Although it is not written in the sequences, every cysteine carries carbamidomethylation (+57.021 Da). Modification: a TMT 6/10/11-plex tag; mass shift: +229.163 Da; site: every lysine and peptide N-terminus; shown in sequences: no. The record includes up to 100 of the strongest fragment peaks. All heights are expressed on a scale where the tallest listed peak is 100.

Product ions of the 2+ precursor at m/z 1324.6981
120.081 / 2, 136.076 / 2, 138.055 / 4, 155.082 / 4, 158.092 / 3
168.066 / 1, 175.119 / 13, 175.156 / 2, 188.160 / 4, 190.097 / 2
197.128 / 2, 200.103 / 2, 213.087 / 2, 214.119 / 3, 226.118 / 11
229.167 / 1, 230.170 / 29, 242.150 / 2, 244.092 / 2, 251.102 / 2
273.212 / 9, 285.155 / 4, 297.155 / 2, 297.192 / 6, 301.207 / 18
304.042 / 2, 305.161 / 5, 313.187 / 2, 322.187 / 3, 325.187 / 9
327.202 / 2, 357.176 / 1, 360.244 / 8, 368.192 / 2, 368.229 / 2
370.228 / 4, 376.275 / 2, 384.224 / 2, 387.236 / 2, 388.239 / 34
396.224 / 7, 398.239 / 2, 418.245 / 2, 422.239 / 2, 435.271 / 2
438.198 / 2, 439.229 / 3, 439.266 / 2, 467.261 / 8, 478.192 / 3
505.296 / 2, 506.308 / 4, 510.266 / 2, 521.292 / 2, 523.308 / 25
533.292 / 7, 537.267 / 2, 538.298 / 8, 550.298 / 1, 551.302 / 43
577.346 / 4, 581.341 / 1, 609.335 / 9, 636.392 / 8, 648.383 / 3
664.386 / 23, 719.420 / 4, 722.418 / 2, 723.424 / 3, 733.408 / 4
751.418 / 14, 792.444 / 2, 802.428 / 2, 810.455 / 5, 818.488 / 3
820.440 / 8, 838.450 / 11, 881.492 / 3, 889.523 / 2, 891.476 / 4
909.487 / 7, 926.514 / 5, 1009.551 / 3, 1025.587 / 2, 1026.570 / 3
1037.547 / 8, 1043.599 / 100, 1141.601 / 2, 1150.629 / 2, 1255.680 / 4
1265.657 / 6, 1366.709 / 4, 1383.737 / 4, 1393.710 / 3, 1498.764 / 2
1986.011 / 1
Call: ASYISSAQLDQPDPGAVAAAAIFR
Confidence: 0.99
Precursor error: +0.3 ppm; Matched intensity: 86%; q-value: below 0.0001; Protein: Triokinase/FMN cyclase (Tkfc, Q8VC30); Residues: 544-567; Species: Mus musculus; Order taken from the database: P12-D13, P14-G15
Assignments: {"175.119": "y1", "322.187": "y2", "435.271": "y3", "506.308": "y4", "577.346": "y5", "648.383": "y6", "719.420": "y7", "818.488": "y8", "889.523": "y9", "1043.599": "y11", "1255.680": "y13", "1383.737": "y14", "1498.764": "y15", "301.207": "b1", "388.239": "b2", "551.302": "b3", "664.386": "b4", "751.418": "b5", "838.450": "b6", "909.487": "b7", "1037.547": "b8", "1150.629": "b9", "1265.657": "b10", "1393.710": "b11", "158.092": "y1-NH3", "305.161": "y2-NH3", "418.245": "y3-NH3", "1026.570": "y11-NH3", "1141.601": "y12-NH3", "1366.709": "y14-NH3", "370.228": "b2-H2O", "533.292": "b3-H2O", "733.408": "b5-H2O", "820.440": "b6-H2O", "891.476": "b7-H2O", "273.212": "a1", "360.244": "a2", "523.308": "a3", "636.392": "a4", "723.424": "a5", "810.455": "a6", "881.492": "a7", "1009.551": "a8", "155.082": "PG internal", "200.103": "AQ internal", "213.087": "PD internal", "214.119": "AAA internal", "226.118": "QP internal", "242.150": "QL internal", "244.092": "DQ internal", "251.102": "SY internal", "285.155": "AAAA internal", "313.187": "AQL internal", "325.187": "PGAV internal", "327.202": "AAAI internal", "357.176": "QLD internal", "396.224": "PGAVA internal", "438.198": "QPDP internal", "467.261": "PGAVAA internal", "537.267": "PDPGAV internal", "120.081": "F immonium", "136.076": "Y immonium", "230.170": "whole tag"}

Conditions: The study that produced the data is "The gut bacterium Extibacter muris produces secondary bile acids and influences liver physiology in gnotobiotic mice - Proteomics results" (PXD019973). In terms of species, the sample is from Mus musculus. Experimental condition: material: liver. The protease used was trypsin. Tandem mass spectra were obtained on Q Exactive HF.